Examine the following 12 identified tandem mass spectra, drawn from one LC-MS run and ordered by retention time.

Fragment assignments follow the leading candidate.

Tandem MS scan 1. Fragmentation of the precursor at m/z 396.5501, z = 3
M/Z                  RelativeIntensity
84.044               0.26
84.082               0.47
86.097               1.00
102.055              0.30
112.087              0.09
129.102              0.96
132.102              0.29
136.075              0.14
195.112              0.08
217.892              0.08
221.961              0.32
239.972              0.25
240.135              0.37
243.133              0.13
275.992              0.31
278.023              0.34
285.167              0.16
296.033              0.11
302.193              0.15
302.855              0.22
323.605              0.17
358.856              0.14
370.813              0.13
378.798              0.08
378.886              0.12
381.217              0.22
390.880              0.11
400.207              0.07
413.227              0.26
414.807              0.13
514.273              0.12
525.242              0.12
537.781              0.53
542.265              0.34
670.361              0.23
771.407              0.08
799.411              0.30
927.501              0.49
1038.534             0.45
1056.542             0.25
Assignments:
84.044 → imm(E-18)
84.082 → imm(K-17)
86.097 → imm(L/I)
102.055 → imm(E)
112.087 → imm(R-17)
132.102 → y(1)
243.133 → y(2)-18
285.167 → b(2)
390.880 → p-17^3
400.207 → b(6)^2
413.227 → b(3)
514.273 → a(4)
525.242 → b(4)-17
542.265 → b(4)
670.361 → b(5)
771.407 → a(6)
799.411 → b(6)
927.501 → b(7)
1038.534 → b(8)-18
1056.542 → b(8)
Top hit: RQQEKEKEL - 0.99

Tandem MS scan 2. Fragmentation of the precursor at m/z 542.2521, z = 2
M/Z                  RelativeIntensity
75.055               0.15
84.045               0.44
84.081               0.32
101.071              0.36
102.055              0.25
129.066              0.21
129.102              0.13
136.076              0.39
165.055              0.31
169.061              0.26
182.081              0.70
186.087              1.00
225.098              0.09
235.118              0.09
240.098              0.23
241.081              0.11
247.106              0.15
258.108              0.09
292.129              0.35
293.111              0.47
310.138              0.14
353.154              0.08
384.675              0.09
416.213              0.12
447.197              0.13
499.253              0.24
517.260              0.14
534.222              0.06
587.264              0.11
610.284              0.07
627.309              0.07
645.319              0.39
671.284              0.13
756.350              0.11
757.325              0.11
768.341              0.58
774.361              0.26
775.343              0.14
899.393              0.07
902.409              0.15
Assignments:
84.045 → imm(E-18)
84.081 → imm(K-17)
101.071 → imm(Q)
102.055 → imm(E)
136.076 → imm(Y)
182.081 → y(1)
292.129 → y(2)-18
293.111 → y(2)-17
310.138 → y(2)
416.213 → b(4)
499.253 → b(5)-18
517.260 → b(5)
627.309 → b(6)-18
645.319 → b(6)
756.350 → b(7)-18
774.361 → b(7)
Top hit: KSEATQEQY - 0.99

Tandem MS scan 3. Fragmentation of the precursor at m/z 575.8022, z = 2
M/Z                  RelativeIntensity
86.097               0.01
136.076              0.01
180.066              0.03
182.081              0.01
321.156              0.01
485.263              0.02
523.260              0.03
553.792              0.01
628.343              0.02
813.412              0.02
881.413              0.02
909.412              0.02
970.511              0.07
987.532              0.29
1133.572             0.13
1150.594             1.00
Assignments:
86.097 → imm(L/I)
136.076 → imm(Y)
182.081 → y(1)
321.156 → y(2)-17
485.263 → b(8)^2
523.260 → y(4)
628.343 → b(5)
813.412 → b(7)
881.413 → y(7)
1150.594 → p
Top hit: RITQEGQRY - 0.85

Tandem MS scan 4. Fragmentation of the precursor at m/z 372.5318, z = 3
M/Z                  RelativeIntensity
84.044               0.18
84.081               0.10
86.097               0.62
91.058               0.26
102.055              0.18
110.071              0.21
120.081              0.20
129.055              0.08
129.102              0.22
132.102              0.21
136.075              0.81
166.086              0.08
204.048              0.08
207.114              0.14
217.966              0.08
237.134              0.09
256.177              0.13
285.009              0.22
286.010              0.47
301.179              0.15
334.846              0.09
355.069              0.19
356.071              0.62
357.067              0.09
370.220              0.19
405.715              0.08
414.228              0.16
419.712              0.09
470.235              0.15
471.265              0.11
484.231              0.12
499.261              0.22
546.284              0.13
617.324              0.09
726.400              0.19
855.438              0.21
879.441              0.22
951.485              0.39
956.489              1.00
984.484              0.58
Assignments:
84.044 → imm(E-18)
86.097 → imm(L/I)
102.055 → imm(E)
120.081 → b(2)-17^2
132.102 → y(1)
256.177 → b(2)
370.220 → b(3)
419.712 → b(7)-17^2
471.265 → a(4)
484.231 → b(8)-17^2
499.261 → b(4)
546.284 → y(4)
617.324 → y(5)
726.400 → b(6)
855.438 → b(7)
956.489 → a(8)
984.484 → b(8)
Top hit: RVNEAREEL - 0.99

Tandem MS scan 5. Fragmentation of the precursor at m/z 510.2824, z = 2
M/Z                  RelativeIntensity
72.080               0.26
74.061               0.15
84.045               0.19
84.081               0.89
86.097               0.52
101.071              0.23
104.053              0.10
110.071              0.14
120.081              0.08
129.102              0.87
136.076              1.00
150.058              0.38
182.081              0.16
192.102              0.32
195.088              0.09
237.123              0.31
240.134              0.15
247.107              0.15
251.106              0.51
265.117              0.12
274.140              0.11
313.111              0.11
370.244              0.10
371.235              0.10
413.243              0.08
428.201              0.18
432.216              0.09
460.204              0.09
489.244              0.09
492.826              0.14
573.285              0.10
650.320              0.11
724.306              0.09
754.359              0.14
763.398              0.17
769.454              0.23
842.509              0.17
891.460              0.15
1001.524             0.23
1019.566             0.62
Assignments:
72.080 → imm(V)
74.061 → imm(T)
84.045 → imm(Q-17)
84.081 → imm(K-17)
86.097 → imm(L/I)
101.071 → imm(Q)
104.053 → imm(M)
150.058 → y(1)
240.134 → b(2)-17
251.106 → y(2)
370.244 → b(3)
650.320 → y(6)
763.398 → y(7)
769.454 → b(7)
891.460 → y(8)
Top hit: KQIKDGVTM - 0.99

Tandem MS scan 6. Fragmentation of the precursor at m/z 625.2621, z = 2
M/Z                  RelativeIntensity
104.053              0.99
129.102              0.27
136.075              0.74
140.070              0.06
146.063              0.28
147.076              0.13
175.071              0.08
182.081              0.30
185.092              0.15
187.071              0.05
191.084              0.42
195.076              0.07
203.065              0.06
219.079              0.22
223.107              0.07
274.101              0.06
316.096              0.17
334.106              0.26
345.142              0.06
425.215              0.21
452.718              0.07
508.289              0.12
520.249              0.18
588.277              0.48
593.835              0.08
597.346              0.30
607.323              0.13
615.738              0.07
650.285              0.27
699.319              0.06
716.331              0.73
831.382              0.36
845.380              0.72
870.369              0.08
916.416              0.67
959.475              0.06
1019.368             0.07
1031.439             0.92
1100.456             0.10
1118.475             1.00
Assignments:
104.053 → imm(M)
136.075 → imm(Y)
175.071 → internal SD-28
182.081 → y(1)
187.071 → internal DA
191.084 → a(2)
203.065 → internal SD
219.079 → b(2)
274.101 → internal SDA
316.096 → b(3)-18
334.106 → b(3)
425.215 → y(3)
588.277 → y(4)
716.331 → y(5)
845.380 → y(6)
916.416 → y(7)
1031.439 → y(8)
1100.456 → y(9)-18
1118.475 → y(9)
Top hit: MSDAEQYRSY - 0.99

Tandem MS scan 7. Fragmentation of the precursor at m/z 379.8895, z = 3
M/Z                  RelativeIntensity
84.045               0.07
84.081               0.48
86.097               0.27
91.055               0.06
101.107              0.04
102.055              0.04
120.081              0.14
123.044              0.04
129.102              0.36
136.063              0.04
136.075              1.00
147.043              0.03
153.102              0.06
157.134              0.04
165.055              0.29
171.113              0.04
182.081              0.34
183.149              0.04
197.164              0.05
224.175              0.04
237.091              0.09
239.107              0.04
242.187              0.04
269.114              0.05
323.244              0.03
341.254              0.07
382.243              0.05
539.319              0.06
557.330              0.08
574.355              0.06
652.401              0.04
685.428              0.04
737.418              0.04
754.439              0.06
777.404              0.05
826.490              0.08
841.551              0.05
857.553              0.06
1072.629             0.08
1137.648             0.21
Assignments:
84.045 → imm(E-18)
84.081 → imm(K-17)
86.097 → imm(L/I)
101.107 → a(1)
102.055 → imm(E)
136.075 → imm(Y)
182.081 → y(1)
224.175 → b(2)-18
242.187 → b(2)
269.114 → y(2)
323.244 → b(3)-18
341.254 → b(3)
539.319 → b(5)-18
557.330 → b(5)
685.428 → b(6)
1137.648 → p
Top hit: KLVSEKLASY - 0.99

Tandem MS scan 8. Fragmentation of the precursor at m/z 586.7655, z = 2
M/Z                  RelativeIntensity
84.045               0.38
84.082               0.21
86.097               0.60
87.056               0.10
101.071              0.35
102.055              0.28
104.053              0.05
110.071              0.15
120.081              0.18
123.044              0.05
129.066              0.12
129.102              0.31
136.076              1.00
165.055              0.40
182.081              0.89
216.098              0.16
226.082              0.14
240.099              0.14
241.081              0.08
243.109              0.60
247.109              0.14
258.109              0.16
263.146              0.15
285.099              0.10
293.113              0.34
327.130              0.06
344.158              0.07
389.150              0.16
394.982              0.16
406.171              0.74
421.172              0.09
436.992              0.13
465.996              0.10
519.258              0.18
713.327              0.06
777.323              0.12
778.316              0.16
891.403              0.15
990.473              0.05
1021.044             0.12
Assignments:
84.045 → imm(E-18)
86.097 → imm(L/I)
87.056 → a(1)
101.071 → imm(Q)
102.055 → imm(E)
136.076 → imm(Y)
182.081 → y(1)
216.098 → internal SQ
226.082 → b(2)-17
240.099 → internal QE-18
243.109 → b(2)
258.109 → internal QE
293.113 → y(2)-18
344.158 → internal SQQ
389.150 → b(3)-17
406.171 → b(3)
421.172 → y(3)-18
519.258 → b(4)
Top hit: NQYISQQEY - 0.99

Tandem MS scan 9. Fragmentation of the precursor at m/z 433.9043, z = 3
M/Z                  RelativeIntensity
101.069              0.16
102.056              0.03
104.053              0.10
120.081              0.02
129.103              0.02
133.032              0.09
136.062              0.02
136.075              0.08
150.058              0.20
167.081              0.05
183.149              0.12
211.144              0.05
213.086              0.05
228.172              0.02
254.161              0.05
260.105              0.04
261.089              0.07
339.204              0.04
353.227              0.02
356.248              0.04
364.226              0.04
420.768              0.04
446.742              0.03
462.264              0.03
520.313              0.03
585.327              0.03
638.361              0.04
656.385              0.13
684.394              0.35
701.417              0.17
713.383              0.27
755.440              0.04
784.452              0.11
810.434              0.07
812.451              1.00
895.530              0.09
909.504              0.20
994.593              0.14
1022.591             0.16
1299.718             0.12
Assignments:
104.053 → imm(M)
150.058 → y(1)
183.149 → internal PL-28
211.144 → internal PL
254.161 → internal PR
260.105 → y(2)-18
261.089 → y(2)-17
339.204 → internal QPL
353.227 → b(3)
446.742 → b(8)-17^2
585.327 → internal PRPPH
684.394 → b(6)
713.383 → internal PRPPHQ
784.452 → a(7)
812.451 → b(7)
909.504 → b(8)
994.593 → a(9)
1022.591 → b(9)
Top hit: VPRPPHQPLQM - 0.99

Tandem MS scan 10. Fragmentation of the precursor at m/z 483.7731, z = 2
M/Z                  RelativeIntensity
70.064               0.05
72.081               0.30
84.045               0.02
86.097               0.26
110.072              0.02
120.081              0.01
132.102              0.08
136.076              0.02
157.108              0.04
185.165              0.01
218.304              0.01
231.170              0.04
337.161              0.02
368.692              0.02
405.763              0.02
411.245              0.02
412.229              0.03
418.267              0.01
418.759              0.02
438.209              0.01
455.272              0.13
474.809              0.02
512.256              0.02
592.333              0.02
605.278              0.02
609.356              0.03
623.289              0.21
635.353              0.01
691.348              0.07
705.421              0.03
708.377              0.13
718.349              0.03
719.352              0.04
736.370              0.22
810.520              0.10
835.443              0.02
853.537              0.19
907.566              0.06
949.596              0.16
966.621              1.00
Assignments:
72.081 → imm(V)
84.045 → imm(Q-17)
86.097 → imm(L/I)
110.072 → imm(H)
132.102 → y(1)
231.170 → y(2)
337.161 → b(3)
368.692 → b(7)^2
438.209 → b(4)
605.278 → b(6)-18
623.289 → b(6)
708.377 → a(7)
719.352 → b(7)-17
736.370 → b(7)
835.443 → b(8)
Top hit: AQHTGQLVL - 0.99

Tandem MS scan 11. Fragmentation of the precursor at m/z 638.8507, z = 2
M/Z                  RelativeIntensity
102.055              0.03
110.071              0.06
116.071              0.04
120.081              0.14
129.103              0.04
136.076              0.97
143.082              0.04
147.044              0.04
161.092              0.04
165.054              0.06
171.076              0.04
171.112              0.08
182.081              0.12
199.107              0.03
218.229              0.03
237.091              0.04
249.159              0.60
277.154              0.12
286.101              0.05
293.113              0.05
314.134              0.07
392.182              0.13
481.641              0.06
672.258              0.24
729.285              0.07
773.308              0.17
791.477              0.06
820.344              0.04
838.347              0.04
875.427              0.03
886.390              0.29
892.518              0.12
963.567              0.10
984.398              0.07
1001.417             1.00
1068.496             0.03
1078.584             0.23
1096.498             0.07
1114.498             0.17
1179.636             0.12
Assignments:
136.076 → imm(Y)
171.112 → a(2)
182.081 → y(1)
199.107 → b(2)
277.154 → y(2)-18
314.134 → b(3)
791.477 → y(6)
892.518 → y(7)
963.567 → y(8)
1078.584 → y(9)
1179.636 → y(10)
Top hit: PTDATLNRLLY - 0.99

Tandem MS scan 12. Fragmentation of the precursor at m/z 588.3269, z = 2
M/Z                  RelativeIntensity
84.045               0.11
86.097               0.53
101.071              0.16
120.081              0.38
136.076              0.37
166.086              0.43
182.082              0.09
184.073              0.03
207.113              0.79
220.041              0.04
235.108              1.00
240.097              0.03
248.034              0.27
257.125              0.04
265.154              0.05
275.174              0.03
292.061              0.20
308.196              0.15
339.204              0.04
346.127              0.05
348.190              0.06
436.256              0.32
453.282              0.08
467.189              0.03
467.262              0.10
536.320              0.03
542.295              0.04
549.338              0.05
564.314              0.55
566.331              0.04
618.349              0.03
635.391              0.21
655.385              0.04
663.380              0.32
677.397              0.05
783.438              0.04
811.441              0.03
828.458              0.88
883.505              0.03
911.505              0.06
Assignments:
84.045 → imm(Q-17)
86.097 → imm(L/I)
101.071 → imm(Q)
120.081 → imm(F)
136.076 → imm(Y)
166.086 → y(1)
207.113 → a(2)
235.108 → b(2)
257.125 → internal QQ
265.154 → y(2)
308.196 → internal LPP
339.204 → internal PLQ
348.190 → b(3)
436.256 → internal PPLQ
467.262 → internal PLQQ
542.295 → b(5)
564.314 → internal PPLQQ
566.331 → internal PLQQV
655.385 → b(6)
663.380 → internal PPLQQV
783.438 → b(7)
811.441 → y(7)-17
828.458 → y(7)
883.505 → a(8)
911.505 → b(8)
Top hit: AYLPPLQQVF - 0.99

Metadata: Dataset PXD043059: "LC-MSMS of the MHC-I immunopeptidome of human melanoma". The sample was taken from Homo sapiens. Sample conditions: extract: MHC class I immunoprecipitated peptides. The samples were not digested with a protease. MS used: orbitrap.